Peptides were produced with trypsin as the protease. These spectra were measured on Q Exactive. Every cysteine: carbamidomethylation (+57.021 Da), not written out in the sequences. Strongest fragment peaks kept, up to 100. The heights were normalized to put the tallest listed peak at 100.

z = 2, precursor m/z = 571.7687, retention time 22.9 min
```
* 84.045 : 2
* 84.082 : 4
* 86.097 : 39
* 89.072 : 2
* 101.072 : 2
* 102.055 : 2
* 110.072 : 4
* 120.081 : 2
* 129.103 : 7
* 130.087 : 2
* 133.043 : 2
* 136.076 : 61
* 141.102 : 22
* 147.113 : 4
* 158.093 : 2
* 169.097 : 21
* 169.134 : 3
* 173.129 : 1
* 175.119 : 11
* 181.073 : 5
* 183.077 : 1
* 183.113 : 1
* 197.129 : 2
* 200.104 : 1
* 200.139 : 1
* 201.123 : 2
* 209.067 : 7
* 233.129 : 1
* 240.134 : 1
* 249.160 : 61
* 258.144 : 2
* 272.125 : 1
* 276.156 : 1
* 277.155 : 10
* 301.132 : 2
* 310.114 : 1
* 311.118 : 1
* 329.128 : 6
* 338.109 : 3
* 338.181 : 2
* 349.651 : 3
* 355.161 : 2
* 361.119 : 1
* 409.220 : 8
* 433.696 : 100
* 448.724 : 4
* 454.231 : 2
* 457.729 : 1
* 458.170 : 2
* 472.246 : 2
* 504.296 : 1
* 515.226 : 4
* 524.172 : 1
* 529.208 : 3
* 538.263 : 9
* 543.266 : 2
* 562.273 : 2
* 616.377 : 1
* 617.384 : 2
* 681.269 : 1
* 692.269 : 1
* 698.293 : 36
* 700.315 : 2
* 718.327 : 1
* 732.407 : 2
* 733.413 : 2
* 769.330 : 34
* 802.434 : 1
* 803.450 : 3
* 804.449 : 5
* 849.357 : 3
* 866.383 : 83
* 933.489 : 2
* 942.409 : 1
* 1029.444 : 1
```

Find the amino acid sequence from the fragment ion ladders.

A neutral mass of 1141.523 Da follows from the precursor at m/z 571.7687 with charge 2+.

y series from the C-terminal end, starting value H2O + H+ (19.018):
y1 175.119: +156.101 = R
y2 338.181: +163.062 = Y
y3 409.220: +71.039 = A
y4 538.263: +129.043 = E
y5 698.293: +160.030 = C(+57.02)
y6 769.330: +71.037 = A
y7 866.383: +97.053 = P
y8 1029.444: +163.061 = Y
Step from the final y ion to the whole peptide (MH+): 113.09 = L/I

The peptide in the match is LYPACEAYR, at 1141.523 Da by calculation. Note that the steps do not separate L from I.

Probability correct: 0.99
Labelled peaks: 433.696 -> y7++, 866.383 -> y7, 249.160 -> a2, 136.076 -> Y immonium, 86.097 -> L/I immonium, 698.293 -> y5, 769.330 -> y6, 141.102 -> internal PA-CO, 169.097 -> internal PA, 175.119 -> y1, 277.155 -> b2, 538.263 -> y4, 409.220 -> y3, 329.128 -> internal PAC, 515.226 -> y8++, 349.651 -> y5++, 529.208 -> internal PACEA, 849.357 -> y7-NH3, 84.045 -> E-H2O immonium, 458.170 -> internal PACE, 338.181 -> y2, 133.043 -> C(cam) immonium, 102.055 -> E immonium, 158.093 -> y1-NH3, 361.119 -> internal ACE, 681.269 -> y5-NH3, 1029.444 -> y8, 692.269 -> internal PACEAY